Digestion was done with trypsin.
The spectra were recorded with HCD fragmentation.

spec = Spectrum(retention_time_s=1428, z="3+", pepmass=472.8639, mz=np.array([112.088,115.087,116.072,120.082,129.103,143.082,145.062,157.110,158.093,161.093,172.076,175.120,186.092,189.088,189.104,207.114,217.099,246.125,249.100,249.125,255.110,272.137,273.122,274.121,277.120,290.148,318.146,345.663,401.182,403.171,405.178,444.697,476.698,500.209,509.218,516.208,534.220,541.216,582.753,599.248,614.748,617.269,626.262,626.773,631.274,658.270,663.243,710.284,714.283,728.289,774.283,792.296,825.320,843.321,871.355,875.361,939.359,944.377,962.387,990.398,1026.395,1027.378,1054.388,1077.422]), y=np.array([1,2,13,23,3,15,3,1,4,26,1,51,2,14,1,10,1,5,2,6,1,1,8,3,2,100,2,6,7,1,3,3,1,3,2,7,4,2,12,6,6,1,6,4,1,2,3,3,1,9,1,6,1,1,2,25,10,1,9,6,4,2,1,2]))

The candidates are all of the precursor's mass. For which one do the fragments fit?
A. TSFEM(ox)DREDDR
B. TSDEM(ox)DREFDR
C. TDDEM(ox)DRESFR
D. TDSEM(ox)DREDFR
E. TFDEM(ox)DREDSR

A
A count of matched b and y ions gives 11 for A, 5 for B, 2 for C, 2 for D and 3 for E.

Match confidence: confident
Ions assigned: imm R-NH3 = 112.088; imm F = 120.082; y1-H2O = 157.110; y1-NH3 = 158.093; a2 = 161.093; y1 = 175.120; b2 = 189.088; internal-FE-CO = 249.125; y2-H2O = 272.137; y2-NH3 = 273.122; internal-FE = 277.120; y2 = 290.148; b3-H2O = 318.146; y5(2+) = 345.663; internal-DRE = 401.182; y6(2+) = 403.171; y3 = 405.178; y7-CH4SO(2+) = 444.697; y7(2+) = 476.698; y8-CH4SO(2+) = 509.218; y4-H2O = 516.208; y4 = 534.220; y8(2+) = 541.216; y9-CH4SO(2+) = 582.753; y9(2+) = 614.748; y10(2+) = 658.270